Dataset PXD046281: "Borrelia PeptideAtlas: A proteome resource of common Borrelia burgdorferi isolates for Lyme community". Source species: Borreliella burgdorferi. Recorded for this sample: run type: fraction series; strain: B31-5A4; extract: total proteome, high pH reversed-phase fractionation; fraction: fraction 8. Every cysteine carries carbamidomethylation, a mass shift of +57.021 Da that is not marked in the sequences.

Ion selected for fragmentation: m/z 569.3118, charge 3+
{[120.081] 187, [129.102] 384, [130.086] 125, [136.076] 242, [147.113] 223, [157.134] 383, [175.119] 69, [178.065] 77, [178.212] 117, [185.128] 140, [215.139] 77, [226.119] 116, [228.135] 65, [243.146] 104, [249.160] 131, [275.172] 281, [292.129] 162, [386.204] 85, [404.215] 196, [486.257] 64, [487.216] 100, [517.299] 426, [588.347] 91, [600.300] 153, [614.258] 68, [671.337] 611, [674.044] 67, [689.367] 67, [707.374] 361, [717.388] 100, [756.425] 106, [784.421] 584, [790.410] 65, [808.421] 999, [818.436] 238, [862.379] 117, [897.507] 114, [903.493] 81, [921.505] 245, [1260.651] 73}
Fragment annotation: -
Ranking: none found
Measured neutral mass: 1704.914 Da